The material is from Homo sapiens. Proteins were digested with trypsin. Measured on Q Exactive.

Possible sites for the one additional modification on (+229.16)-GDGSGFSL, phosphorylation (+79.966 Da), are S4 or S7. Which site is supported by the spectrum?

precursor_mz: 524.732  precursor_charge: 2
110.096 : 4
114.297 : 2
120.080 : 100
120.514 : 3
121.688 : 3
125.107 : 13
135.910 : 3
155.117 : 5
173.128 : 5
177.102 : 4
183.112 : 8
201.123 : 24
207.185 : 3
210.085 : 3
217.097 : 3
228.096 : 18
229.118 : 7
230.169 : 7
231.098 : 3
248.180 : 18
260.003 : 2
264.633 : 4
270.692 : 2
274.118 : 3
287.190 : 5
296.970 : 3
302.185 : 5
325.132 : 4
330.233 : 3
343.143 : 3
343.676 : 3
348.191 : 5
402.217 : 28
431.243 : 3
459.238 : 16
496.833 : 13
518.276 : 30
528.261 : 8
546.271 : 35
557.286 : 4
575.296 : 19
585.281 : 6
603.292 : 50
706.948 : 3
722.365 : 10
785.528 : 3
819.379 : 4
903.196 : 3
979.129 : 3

Modification at S7 explains b4 at 546.271 and b5 at 603.292; modification at S4 does not. Assigned site S7: (+229.16)-GDGSGFS(+79.97)L.

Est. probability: 0.99
Fragment matches: 287.190 [b1] | 402.217 [b2] | 459.238 [b3] | 546.271 [b4] | 603.292 [b5] | 201.123 [y2-H3PO4] | 348.191 [y3-H3PO4] | 528.261 [b4-H2O] | 585.281 [b5-H2O] | 819.379 [b7-H3PO4] | 431.243 [a3] | 518.276 [a4] | 575.296 [a5] | 120.080 [imm. F] | 230.169 [intact tag]